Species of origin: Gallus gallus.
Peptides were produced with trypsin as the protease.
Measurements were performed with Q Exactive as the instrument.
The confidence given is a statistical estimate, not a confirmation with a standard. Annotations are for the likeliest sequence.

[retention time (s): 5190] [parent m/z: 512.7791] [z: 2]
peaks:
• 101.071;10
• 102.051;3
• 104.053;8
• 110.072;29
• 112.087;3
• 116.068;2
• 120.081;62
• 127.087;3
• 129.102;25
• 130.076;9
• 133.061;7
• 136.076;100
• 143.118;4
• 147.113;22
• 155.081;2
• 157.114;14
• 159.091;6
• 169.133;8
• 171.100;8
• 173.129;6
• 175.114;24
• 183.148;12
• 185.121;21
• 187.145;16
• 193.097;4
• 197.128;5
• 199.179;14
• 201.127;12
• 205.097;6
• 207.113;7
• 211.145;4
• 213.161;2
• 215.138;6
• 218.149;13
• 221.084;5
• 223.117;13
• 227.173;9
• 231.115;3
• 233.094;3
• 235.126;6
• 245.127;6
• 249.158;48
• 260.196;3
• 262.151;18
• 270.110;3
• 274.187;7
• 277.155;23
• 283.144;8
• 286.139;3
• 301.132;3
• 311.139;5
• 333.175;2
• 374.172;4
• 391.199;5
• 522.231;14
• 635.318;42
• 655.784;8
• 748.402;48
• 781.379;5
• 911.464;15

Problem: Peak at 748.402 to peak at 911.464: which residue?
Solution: Measured gap 163.062 versus residue mass 163.063: a match to tyrosine (Y).

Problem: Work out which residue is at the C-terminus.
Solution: R, arginine.

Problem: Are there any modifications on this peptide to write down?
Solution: No.

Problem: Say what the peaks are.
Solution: {"y2+ +SR": 262.15, "y4+ +ME": 522.23, "y5+ +L": 635.32, "y6+ +I": 748.40, "y7+ +Y": 911.46, "b2+ +IY": 277.16, "y2-NH3+": 245.13, "a2+": 249.16, "int IL-CO": 199.18, "int IL": 227.17, "int LME": 374.17, "immonium M": 104.05, "immonium R-NH3": 112.09, "immonium Y": 136.08}

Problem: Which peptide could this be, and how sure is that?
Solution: IYILMESR
P(correct): 0.99